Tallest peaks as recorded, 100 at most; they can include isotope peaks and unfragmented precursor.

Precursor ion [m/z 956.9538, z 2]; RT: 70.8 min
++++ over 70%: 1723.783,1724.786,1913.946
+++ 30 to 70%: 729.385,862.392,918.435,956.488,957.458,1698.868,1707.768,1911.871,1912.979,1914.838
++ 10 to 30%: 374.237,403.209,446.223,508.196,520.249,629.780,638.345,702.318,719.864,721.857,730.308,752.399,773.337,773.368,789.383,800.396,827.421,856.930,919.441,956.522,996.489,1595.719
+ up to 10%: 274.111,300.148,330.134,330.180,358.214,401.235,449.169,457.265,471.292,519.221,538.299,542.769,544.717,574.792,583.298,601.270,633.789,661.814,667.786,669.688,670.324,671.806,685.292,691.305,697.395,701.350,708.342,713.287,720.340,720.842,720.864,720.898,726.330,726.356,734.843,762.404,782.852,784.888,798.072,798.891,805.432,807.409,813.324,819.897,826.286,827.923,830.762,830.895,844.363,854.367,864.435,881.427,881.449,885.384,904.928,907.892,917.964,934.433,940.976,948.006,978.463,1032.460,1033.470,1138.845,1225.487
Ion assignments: y4 at 446.223 | y8 at 918.435 | y9 +N at 1032.460 | b3 +FLL at 374.237 | b5 +YT at 638.345 | b6 +N at 752.399 | b7 +E at 881.449 | b13 at 1595.719 | y3-H2O at 300.148 | b8-NH3 at 978.463 | b14-NH3 at 1707.768 | y8 iso1 at 919.441 | y9 iso1 at 1033.470
First choice: FLLYTNENPNNFQEVA (likely, 80%); alternatively another sequence or form (long shot, 20%)
Observed mass: 1911.893 Da

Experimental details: Protease for the digest: trypsin.